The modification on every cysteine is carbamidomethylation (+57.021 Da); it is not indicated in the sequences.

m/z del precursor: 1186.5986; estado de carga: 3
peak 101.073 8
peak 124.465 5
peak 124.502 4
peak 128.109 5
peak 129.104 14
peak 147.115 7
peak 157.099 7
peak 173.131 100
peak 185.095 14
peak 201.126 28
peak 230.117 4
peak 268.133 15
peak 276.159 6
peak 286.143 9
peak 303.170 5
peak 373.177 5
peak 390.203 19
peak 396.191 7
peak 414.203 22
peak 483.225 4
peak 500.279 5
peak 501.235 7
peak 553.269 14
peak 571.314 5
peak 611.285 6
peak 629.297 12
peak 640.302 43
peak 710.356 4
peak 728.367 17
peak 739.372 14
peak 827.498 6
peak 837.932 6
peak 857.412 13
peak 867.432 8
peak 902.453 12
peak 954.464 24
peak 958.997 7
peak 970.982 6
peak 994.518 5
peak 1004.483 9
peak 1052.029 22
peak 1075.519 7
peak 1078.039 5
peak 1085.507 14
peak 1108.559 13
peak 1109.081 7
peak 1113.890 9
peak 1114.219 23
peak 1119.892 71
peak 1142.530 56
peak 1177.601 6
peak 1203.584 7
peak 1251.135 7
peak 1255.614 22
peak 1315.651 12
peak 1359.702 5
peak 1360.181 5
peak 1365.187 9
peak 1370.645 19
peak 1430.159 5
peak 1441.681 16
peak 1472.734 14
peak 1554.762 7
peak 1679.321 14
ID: TVPSTQSQVEFAQTLKEELADLGMSQVSYNEK
Certainty: very strong, 99%
Runners-up: none
Calculated mass: 3556.7243 Da | Mass error: +14.0 ppm | Share of listed intensity explained: 75% | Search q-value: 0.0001 | Organism: Carnobacterium maltaromaticum | Measured neutral mass: 3556.774 Da | Order not shown by the fragments: T1-V2, P3-Q6, S7-Q8, A12-Q13, T14-L15, K16-E18
Fragment ions:
immonium Q: 101.07
y(1)-H2O: 129.10
y(1): 147.12
PS-CO internal: 157.10
a(2): 173.13
PS internal: 185.10
b(2): 201.13
TQ internal: 230.12
y(4)-H2O²⁺: 268.13
y(2): 276.16
PST internal: 286.14
y(3)-NH3: 373.18
y(3): 390.20
PSTQ internal: 414.20
LKEE internal: 500.28
PSTQS internal: 501.24
y(4): 553.27
PSTQSQ internal: 629.30
y(5): 640.30
y(6): 739.37
y(7): 867.43
y(8): 954.46
y(17)²⁺: 970.98
y(19)²⁺: 1078.04
y(9): 1085.51
y(30)³⁺: 1119.89
y(10): 1142.53
y(21)²⁺: 1177.60
y(22)²⁺: 1251.14
y(11): 1255.61
y(23)²⁺: 1315.65
y(24)²⁺: 1365.19
y(12): 1370.65
y(13): 1441.68
y(26)²⁺: 1472.73
y(14): 1554.76
y(30)²⁺: 1679.32

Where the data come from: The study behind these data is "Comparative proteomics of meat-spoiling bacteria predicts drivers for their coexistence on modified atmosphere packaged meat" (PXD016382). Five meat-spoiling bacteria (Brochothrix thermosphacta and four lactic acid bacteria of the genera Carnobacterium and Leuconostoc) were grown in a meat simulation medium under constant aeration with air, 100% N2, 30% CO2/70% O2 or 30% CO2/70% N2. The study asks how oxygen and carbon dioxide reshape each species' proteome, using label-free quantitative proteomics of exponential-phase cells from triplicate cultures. Experimental condition: material: bacterial cells; medium: meat simulation medium; time: exponential growth phase. Proteolysis: trypsin. Mass spectrometer: Q Exactive HF-X. Fragmentation method: HCD.